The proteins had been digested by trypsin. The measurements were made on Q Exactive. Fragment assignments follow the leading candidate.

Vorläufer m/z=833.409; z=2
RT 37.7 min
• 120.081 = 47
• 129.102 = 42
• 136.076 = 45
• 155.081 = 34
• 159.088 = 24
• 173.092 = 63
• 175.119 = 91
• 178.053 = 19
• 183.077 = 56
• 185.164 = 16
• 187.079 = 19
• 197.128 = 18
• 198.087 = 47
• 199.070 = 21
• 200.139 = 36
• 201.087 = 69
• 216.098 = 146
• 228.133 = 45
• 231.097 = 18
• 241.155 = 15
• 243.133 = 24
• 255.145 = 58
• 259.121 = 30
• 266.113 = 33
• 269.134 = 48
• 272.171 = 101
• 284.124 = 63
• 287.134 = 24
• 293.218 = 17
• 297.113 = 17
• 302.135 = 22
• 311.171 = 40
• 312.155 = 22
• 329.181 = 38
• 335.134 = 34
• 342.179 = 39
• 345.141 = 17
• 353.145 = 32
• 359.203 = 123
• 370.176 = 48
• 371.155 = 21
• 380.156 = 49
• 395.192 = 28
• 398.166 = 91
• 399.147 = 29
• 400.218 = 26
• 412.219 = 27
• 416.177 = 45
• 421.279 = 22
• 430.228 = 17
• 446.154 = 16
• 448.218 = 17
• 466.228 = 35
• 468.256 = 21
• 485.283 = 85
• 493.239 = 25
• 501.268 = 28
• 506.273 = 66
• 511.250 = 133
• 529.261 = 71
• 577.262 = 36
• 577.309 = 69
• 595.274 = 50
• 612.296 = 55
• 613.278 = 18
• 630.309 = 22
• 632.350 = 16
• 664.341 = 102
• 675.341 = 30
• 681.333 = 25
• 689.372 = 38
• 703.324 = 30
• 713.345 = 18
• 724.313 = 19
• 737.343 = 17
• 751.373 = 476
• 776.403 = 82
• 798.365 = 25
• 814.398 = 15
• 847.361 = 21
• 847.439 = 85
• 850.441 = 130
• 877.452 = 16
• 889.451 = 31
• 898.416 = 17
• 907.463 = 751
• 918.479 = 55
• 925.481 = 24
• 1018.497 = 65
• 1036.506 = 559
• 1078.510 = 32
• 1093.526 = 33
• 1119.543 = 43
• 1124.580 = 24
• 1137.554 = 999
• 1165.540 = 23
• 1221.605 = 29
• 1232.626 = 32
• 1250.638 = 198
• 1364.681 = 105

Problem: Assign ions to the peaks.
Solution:
m/z 175.12: y_1
m/z 272.17: y_2
m/z 359.20: y_3
m/z 506.27: y_4
m/z 577.31: y_5
m/z 664.34: y_6
m/z 751.37: y_7
m/z 850.44: y_8
m/z 907.46: y_9
m/z 1036.51: y_10
m/z 1137.55: y_11
m/z 1250.64: y_12
m/z 1364.68: y_13
m/z 201.09: b_2
m/z 302.14: b_3
m/z 416.18: b_4
m/z 529.26: b_5
m/z 630.31: b_6
m/z 255.15: y_2-NH3
m/z 342.18: y_3-NH3
m/z 889.45: y_9-H2O
m/z 1018.50: y_10-H2O
m/z 1119.54: y_11-H2O
m/z 1232.63: y_12-H2O
m/z 183.08: b_2-H2O
m/z 284.12: b_3-H2O
m/z 398.17: b_4-H2O
m/z 399.15: b_4-NH3
m/z 511.25: b_5-H2O
m/z 612.30: b_6-H2O
m/z 613.28: b_6-NH3
m/z 798.37: b_8-H2O
m/z 898.42: b_9-NH3
m/z 173.09: a_2
m/z 501.27: a_5
m/z 198.09: internal TN-H2O
m/z 200.14: internal NL-CO
m/z 216.10: internal TN
m/z 228.13: internal NL
m/z 231.10: internal TE
m/z 287.13: internal ATN
m/z 311.17: internal TNL-H2O
m/z 329.18: internal TNL
m/z 400.22: internal ATNL
m/z 430.23: internal TNLT
m/z 120.08: Imm-F

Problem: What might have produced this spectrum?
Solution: {"EATNLTEGVSSAFSPR": "very strong"}

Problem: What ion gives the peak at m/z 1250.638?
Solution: The peak at m/z 1250.638 is y_12: the last 12 residues (LTEGVSSAFSPR), charge 1+.

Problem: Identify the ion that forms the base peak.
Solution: The m/z 1137.554 peak is y_11, meaning the last 11 residues (TEGVSSAFSPR), charge 1+.

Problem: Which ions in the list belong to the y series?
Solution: y1, y2, y3, y4, y5, y6, y7, y8, y9, y10, y11, y12 and y13.

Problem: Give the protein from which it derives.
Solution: Acylamino-acid-releasing enzyme (LOC112278092, A0A7I3Z8L5, Physcomitrium patens), residues 384 to 399; number of other genes with the same peptide: 1.